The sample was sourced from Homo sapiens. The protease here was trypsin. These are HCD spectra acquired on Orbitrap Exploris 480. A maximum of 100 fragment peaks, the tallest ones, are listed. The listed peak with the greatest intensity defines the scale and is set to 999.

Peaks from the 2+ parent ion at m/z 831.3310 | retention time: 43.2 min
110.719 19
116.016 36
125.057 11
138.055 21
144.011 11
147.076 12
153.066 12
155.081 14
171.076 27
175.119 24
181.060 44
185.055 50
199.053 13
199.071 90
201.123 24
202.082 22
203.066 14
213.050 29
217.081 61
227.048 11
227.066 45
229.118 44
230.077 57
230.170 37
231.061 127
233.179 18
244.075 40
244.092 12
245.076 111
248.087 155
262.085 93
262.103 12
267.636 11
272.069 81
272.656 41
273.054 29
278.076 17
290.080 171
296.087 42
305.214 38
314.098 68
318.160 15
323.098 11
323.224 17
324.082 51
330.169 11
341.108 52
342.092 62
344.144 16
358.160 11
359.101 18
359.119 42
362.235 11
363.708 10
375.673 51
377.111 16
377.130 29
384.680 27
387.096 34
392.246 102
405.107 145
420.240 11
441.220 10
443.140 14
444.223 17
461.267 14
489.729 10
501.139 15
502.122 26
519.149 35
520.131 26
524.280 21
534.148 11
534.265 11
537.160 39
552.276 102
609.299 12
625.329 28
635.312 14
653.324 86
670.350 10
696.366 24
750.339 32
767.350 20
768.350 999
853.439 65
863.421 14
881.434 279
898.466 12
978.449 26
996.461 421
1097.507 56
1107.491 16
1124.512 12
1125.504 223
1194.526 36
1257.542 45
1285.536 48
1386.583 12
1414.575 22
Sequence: [TMTpro]-SC[Carbamidomethyl]TDIDEC[Carbamidomethyl]EDN
Posterior probability: 99%
Lower-ranked matches: none found
Modified residues: a TMTpro tag on the N-terminus, carbamidomethylation on C2 and carbamidomethylation on C8
Precursor error: -2.6 ppm
Intensity explained: 77%
From protein: Fibrillin-1 (FBN1, P35555)
Location: 1235-1245
Organism: Homo sapiens
Observed mass: 1660.647 Da
Cleavage: one end was not made by the enzyme
Fragment annotation: 199.071 -> internal TD-H2O; 201.123 -> internal DI-CO; 217.081 -> internal TD; 227.066 -> internal DE-H2O; 229.118 -> internal DI; 230.077 -> y2-H2O; 231.061 -> y2-NH3; 244.075 -> internal C[Carbamidomethyl]T-H2O; 245.076 -> internal DE; 248.087 -> y2; 262.085 -> internal C[Carbamidomethyl]T; 272.069 -> internal EC[Carbamidomethyl]-H2O; 290.080 -> internal EC[Carbamidomethyl]; 305.214 -> whole tag; 344.144 -> internal DID; 358.160 -> internal IDE; 359.101 -> internal C[Carbamidomethyl]TD-H2O; 359.119 -> y3-H2O; 377.111 -> internal C[Carbamidomethyl]TD; 377.130 -> y3; 387.096 -> internal DEC[Carbamidomethyl]-H2O; 392.246 -> b1; 405.107 -> internal DEC[Carbamidomethyl]; 519.149 -> y4-H2O; 520.131 -> y4-NH3; 524.280 -> a2; 534.148 -> internal DEC[Carbamidomethyl]E; 534.265 -> b2-H2O; 537.160 -> y4; 552.276 -> b2; 625.329 -> a3; 635.312 -> b3-H2O; 653.324 -> b3; 750.339 -> b4-H2O; 768.350 -> b4; 853.439 -> a5; 863.421 -> b5-H2O; 881.434 -> b5; 978.449 -> b6-H2O; 996.461 -> b6; 1097.507 -> a7; 1107.491 -> b7-H2O; 1125.504 -> b7; 1257.542 -> a8; 1285.536 -> b8; 1386.583 -> a9; 1414.575 -> b9